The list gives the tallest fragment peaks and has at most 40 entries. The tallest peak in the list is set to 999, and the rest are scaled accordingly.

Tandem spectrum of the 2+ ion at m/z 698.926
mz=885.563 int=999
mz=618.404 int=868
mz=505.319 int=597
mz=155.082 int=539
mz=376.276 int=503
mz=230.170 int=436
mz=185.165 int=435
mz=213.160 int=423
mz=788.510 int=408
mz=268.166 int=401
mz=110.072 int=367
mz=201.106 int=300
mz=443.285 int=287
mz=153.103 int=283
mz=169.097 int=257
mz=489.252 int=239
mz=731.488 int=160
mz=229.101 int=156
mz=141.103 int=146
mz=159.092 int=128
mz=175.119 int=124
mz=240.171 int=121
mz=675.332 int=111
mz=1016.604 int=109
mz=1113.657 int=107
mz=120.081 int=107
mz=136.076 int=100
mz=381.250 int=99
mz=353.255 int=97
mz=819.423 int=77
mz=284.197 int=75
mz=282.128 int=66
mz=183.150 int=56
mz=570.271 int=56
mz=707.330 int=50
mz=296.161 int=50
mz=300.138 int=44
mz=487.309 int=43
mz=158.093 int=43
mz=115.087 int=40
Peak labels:
mz,ion
141.103,internal-AP-CO
155.082,internal-PG
169.097,internal-AP
185.165,a2
201.106,internal-PM-CO
213.160,b2
229.101,internal-PM
230.170,intact tag
268.166,internal-VAP
284.197,b3
300.138,internal-APM
353.255,a4
376.276,y1
381.250,b4
443.285,y6++
487.309,y2-H2O
505.319,y2
618.404,y3
731.488,y4
788.510,y5
885.563,y6
1016.604,y7
1113.657,y8
First choice: IVAPMPGILEK[+229.1629]
Reliability: almost certain
PTMs: a TMT 6/10/11-plex tag on K11; Formula: C62[13C]4H114N13[15N]O16S; Calculated mass: 1395.8362 Da; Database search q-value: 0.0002; Protein: GM14617p (Mccc1, Q9V9T5); Observed mass: 1395.837 Da; Order not shown by the fragments: I1-V2

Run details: Biological source: Drosophila melanogaster. Conditions of this sample: extract: iPOND streptavidin pull-down of EdU-labelled nascent chromatin; multiplexed conditions: EdU pulse and thymidine chase replicates. The digest was prepared with trypsin. Fragmentation was carried out by HCD.